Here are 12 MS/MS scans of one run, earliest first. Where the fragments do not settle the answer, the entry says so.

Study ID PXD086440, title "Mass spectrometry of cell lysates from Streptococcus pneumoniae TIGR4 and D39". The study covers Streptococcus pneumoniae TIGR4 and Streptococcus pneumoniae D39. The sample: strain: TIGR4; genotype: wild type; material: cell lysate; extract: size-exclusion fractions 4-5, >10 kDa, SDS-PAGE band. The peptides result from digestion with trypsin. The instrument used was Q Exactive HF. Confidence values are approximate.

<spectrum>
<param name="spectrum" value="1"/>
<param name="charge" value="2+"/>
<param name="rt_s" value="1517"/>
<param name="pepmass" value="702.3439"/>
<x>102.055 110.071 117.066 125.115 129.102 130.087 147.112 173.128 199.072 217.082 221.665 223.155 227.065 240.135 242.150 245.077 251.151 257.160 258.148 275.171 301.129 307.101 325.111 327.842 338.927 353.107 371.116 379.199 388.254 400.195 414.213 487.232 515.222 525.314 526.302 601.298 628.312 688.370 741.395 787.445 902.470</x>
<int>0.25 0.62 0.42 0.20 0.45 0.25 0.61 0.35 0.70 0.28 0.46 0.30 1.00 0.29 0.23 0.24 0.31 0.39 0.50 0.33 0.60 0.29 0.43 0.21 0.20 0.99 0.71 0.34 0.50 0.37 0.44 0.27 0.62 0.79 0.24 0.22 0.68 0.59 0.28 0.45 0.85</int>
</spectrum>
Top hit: EDGSLDVYHIQK, probability 0.99
Mods: none
Explained intensity: 61%
Backbone bonds with an ion: 8 of 11
Precursor neutral mass: 1402.673 Da
Residues whose order the peaks leave open: E1-D2, G3-L5
Peaks accounted for:
b2-18: 227.065
y7: 902.470
y4: 525.314
b4-18: 371.116
imm(H): 110.071
int DVYH: 515.222
y1: 147.112
int YH: 301.129
y5: 688.370
y3: 388.254
y1-18: 129.102
y6: 787.445
int YHI: 414.213
y2-18: 257.160
int VYH: 400.195
y2: 275.171
int HI: 251.151
int HI-28: 223.155
a2: 217.082
y1-17: 130.087
a1: 102.055
b2: 245.077
int IQ: 242.150

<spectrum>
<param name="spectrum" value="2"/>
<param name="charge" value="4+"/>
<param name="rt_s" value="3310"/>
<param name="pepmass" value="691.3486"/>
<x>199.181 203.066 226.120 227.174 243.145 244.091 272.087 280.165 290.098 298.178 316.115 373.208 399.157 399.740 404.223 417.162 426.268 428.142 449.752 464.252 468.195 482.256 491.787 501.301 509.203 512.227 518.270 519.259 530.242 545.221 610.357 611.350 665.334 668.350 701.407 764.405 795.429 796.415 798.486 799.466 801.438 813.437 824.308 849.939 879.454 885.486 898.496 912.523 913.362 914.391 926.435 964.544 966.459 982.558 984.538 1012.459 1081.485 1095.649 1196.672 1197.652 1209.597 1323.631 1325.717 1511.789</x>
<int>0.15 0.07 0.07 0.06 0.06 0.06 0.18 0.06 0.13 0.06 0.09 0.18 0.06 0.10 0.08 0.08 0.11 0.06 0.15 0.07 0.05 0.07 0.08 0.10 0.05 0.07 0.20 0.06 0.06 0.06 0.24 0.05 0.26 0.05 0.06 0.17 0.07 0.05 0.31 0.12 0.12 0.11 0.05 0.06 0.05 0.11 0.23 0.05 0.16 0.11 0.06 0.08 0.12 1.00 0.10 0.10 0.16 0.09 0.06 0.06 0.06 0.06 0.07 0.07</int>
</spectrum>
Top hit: LLNKDQTVVNENANKDSDVFNTQR, probability 0.90
Mods: none
Explained intensity: 24%
Backbone bonds with an ion: 11 of 23
Precursor neutral mass: 2761.365 Da
Residues whose order the peaks leave open: N3-T7, V9-A13, S17-D18, T22-R24
Peaks accounted for:
y5: 665.334
y4: 518.270
y6: 764.405
y9: 1081.485
a2: 199.181
y8: 966.459
b7: 813.437
y3: 404.223
int DSDV: 417.162
b7-18: 795.429
y10: 1209.597
b2: 227.174
y11: 1323.631
b8: 912.523
b7-17: 796.415
Another precursor seems to contribute: SSDSSVGEETLPSPSLKPEK, 3+, precursor 692.01. Ions: b3 290.098, y3 373.208, y4 501.301, y9 982.558, y12 1325.717, y14 1511.789

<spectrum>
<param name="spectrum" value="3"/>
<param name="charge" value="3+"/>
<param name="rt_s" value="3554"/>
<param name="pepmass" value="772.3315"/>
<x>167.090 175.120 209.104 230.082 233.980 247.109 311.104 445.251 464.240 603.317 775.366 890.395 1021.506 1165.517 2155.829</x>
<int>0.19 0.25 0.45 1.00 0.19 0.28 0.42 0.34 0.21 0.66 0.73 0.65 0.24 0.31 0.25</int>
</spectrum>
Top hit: YM[Oxidation]LVDGHGNFGSMDGDSAAAQR, probability 0.90
Mods: oxidation on M2
Explained intensity: 54%
Backbone bonds with an ion: 6 of 21
Precursor neutral mass: 2313.973 Da
Residues whose order the peaks leave open: Y1-M2, L3-M13, G15-D16, S17-A18, A19-Q21
Peaks accounted for:
y8: 775.366
y6: 603.317
y9: 890.395
b2: 311.104
y4: 445.251
b2-64: 247.109
y1: 175.120

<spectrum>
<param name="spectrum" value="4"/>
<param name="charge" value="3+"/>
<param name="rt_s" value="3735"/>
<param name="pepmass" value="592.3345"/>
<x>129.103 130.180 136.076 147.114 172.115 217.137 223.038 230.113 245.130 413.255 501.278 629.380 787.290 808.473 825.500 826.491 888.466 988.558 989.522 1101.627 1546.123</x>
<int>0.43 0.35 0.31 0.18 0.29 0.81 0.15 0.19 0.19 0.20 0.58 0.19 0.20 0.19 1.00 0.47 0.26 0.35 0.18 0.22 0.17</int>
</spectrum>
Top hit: MLTTQVIYPVKPASAR, probability 0.90
Mods: none
Explained intensity: 61%
Backbone bonds with an ion: 6 of 15
Precursor neutral mass: 1773.982 Da
Residues whose order the peaks leave open: M1-L2, T3-V6, P9-V10, P12-R16
Peaks accounted for:
y8: 825.500
a2: 217.137
y5: 501.278
y9: 988.558
imm(Y): 136.076
y10: 1101.627
y8^2: 413.255
y6: 629.380
y8-17: 808.473
int TQ: 230.113
b2: 245.130

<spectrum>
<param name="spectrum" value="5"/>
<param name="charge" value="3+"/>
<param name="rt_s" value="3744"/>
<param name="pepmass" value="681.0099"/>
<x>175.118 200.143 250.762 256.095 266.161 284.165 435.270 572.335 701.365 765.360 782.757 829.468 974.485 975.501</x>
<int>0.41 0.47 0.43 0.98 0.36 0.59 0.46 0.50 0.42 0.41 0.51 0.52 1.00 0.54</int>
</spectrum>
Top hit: NLYHPTDEELKEHFIR, probability 0.90
Mods: none
Explained intensity: 37%
Backbone bonds with an ion: 5 of 15
Precursor neutral mass: 2040.008 Da
Residues whose order the peaks leave open: N1-L10, F14-I15
Peaks accounted for:
y6: 829.468
y4: 572.335
a2: 200.143
y3: 435.270
y5: 701.365
y1: 175.118

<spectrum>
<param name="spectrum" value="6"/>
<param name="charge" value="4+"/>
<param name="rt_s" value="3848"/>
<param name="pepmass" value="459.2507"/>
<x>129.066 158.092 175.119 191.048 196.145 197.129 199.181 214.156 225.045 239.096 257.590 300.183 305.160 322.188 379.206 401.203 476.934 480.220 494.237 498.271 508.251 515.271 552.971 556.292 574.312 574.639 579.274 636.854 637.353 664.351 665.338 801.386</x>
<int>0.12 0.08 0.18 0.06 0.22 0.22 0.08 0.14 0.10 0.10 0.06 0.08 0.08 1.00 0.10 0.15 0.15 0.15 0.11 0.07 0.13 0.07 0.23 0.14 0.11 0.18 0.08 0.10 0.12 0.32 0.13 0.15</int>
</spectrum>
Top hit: LIDRPIRPM[Oxidation]FAEGFR, probability 0.90
Mods: oxidation on M9
Explained intensity: 37%
Backbone bonds with an ion: 6 of 14
Precursor neutral mass: 1832.974 Da
Residues whose order the peaks leave open: I2-D3, R4-A11
Peaks accounted for:
y2: 322.188
y1: 175.119
y4: 508.251
y14^3: 574.312
y3: 379.206
a2: 199.181
y1-17: 158.092
y2-17: 305.160
y12^3: 498.271

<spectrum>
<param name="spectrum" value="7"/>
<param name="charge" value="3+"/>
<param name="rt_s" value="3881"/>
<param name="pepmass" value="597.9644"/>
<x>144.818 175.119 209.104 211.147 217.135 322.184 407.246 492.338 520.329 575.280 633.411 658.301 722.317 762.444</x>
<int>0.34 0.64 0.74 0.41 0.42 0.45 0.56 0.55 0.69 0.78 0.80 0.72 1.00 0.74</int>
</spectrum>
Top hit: VVAHLIEPFM[Oxidation]M[Oxidation]ETSR, probability 0.90
Mods: oxidation on M10 and oxidation on M11
Explained intensity: 59%
Backbone bonds with an ion: 5 of 14
Precursor neutral mass: 1790.871 Da
Residues whose order the peaks leave open: V1-H4, P8-S14
Peaks accounted for:
y6-64: 722.317
b6: 633.411
y5-64: 575.280
b7: 762.444
b5: 520.329
y1: 175.119
b4: 407.246

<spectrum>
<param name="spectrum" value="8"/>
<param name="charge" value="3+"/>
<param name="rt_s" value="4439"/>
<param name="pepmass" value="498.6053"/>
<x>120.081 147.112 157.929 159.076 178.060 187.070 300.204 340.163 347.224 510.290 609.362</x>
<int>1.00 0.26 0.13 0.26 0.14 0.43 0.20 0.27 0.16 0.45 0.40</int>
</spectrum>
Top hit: GEFPGGQVIVYSLK, probability 0.90
Mods: none
Explained intensity: 80%
Backbone bonds with an ion: 5 of 13
Precursor neutral mass: 1492.794 Da
Residues whose order the peaks leave open: G1-E2, F3-I9, S12-L13
Peaks accounted for:
imm(F): 120.081
y4: 510.290
b2: 187.070
y5: 609.362
a2: 159.076
y1: 147.112
y3: 347.224

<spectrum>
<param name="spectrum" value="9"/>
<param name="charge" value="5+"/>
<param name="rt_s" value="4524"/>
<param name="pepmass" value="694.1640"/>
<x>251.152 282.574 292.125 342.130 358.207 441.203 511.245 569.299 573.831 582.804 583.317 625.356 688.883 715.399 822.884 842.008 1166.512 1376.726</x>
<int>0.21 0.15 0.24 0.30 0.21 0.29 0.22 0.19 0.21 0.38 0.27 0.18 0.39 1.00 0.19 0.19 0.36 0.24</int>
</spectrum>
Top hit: NIAGDKIDLHSIVPIGQDPHEYEPLPEDVKK, probability 0.60
Precursor neutral mass: 3465.784 Da
Peaks accounted for:
y6: 715.399
b13^2: 688.883
b11^2: 582.804
int PED: 342.130
y6^2: 358.207
int LH: 251.152

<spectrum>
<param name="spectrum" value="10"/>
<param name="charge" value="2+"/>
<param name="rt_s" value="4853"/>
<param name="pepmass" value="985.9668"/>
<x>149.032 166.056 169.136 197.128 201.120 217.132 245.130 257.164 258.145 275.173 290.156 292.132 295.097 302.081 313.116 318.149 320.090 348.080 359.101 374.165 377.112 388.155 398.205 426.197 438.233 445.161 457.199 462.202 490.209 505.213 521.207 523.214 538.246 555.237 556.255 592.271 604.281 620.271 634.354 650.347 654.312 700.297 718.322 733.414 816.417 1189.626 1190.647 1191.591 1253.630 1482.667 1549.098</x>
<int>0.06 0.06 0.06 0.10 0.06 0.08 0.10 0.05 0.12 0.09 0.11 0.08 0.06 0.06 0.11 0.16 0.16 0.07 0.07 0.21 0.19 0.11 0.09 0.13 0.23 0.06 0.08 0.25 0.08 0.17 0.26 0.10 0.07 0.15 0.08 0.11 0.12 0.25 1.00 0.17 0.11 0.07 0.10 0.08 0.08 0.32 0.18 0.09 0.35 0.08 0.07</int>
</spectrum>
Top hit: GDM[Oxidation]GIEVPFEM[Oxidation]VPVYQK, probability 0.90
Mods: oxidation on M3 and oxidation on M11
Explained intensity: 55%
Backbone bonds with an ion: 7 of 16
Precursor neutral mass: 1969.919 Da
Residues whose order the peaks leave open: G1-M3, I5-V7, P8-M11, P13-V14, Q16-K17
Peaks accounted for:
y5: 634.354
y10: 1253.630
y10-64: 1189.626
int PFEM[Oxidation]: 521.207
int PFEM[Oxidation]V: 620.271
y3: 438.233
b4: 377.112
int M[Oxidation]GI: 318.149
b3: 320.090
b6-64: 555.237
b5-64: 426.197
y2-17: 258.145
b4-64: 313.116
b7-64: 654.312
y2: 275.173
y6: 733.414
b7-18: 700.297
b4-18: 359.101
b3-18: 302.081

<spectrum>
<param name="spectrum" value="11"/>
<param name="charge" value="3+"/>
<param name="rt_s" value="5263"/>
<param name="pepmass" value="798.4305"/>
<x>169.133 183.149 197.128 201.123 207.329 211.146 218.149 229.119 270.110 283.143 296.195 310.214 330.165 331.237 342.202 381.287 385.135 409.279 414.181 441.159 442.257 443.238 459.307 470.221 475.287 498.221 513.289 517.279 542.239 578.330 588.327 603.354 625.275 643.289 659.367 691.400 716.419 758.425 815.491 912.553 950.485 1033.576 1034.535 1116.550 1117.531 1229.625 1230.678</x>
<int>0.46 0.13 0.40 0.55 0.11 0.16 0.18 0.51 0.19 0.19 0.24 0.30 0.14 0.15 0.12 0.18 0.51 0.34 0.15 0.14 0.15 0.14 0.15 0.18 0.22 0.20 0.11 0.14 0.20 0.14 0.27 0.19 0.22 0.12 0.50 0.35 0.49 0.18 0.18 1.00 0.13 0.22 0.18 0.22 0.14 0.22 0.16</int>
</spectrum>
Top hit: LPVVPANMQTILDENVAEQLAK, probability 0.90
Mods: none
Explained intensity: 39%
Backbone bonds with an ion: 10 of 21
Precursor neutral mass: 2392.270 Da
Residues whose order the peaks leave open: L1-P2, P5-N7, M8-I11, D13-V16, E18-Q19, A21-K22
Peaks accounted for:
y2-17: 201.123
y6: 659.367
b7: 691.400
b4: 409.279
b3: 310.214
y5: 588.327
int PVV: 296.195
y11: 1229.625
y10: 1116.550
int PANMQ: 542.239
b10-17: 1034.535
y2: 218.149
a4: 381.287
b2: 211.146
y3: 331.237
int PANM: 414.181
int PVVPAN: 578.330
a2: 183.149
Another precursor seems to contribute: DLLSEYDFPGDDLPVIQGSALK, 3+, precursor 798.07. Ions: b2 229.119, b3 342.202, y5 475.287, y8 815.491, y9 912.553

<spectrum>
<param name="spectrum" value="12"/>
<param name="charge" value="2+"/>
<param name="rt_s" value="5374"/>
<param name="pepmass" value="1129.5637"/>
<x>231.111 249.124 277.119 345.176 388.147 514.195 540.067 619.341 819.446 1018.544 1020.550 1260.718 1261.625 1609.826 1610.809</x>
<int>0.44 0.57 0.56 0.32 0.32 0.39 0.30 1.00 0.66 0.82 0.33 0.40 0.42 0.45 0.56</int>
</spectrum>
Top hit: EFESGVTTFEIAQSISNSLAK, probability 0.90
Mods: none
Explained intensity: 62%
Backbone bonds with an ion: 5 of 20
Precursor neutral mass: 2257.113 Da
Residues whose order the peaks leave open: E1-F2, E3-V6, T7-I11, A12-Q13, S14-I15, S16-K21
Peaks accounted for:
y6: 619.341
y10: 1018.544
y8: 819.446
a2: 249.124
b2: 277.119
y15: 1609.826
int SGVT: 345.176
b3-18: 388.147